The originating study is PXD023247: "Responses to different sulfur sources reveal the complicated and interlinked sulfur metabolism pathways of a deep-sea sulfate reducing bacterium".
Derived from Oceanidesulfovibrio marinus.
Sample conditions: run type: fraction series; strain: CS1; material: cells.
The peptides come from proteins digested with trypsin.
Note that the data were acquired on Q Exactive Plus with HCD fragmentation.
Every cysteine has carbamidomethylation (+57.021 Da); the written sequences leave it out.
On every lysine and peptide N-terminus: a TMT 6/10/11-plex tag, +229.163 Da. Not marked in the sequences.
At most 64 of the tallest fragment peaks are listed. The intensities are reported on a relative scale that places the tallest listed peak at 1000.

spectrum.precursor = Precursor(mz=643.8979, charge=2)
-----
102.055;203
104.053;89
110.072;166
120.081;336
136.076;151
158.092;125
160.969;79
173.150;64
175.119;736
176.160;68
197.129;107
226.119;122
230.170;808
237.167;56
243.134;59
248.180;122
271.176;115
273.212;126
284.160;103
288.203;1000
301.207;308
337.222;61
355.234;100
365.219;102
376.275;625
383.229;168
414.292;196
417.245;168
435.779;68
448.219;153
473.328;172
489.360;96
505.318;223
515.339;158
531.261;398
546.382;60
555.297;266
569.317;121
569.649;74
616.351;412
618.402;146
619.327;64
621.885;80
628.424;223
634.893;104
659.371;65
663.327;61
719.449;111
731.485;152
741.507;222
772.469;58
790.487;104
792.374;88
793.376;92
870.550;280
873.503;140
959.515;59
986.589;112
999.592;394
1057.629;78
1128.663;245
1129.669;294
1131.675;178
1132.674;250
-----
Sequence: AITLLEEIR
Match confidence: firm, 99%
Formula: C55[13C]4H104N13[15N]O17; Monoisotopic mass: 1285.7808 Da; Precursor error: +0.3 ppm; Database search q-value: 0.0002; Source protein: MBL fold metallo-hydrolase (E8L03_03655, A0ABX6NCK7); Species: Oceanidesulfovibrio marinus; Order taken from the database: none
Assigned peaks: 175.12 = y1 +R, 288.20 = y2 +I, 417.25 = y3 +E, 659.37 = y5 +LE, 873.50 = y7 +TL, 986.59 = y8 +I, 301.21 = b1 +A, 414.29 = b2 +I, 515.34 = b3 +T, 628.42 = b4 +L, 741.51 = b5 +L, 870.55 = b6 +E, 999.59 = b7 +E, 158.09 = y1-NH3, 271.18 = y2-NH3, 273.21 = a1, 634.89 = p-H2O^2+, 102.06 = imm. E, 230.17 = intact tag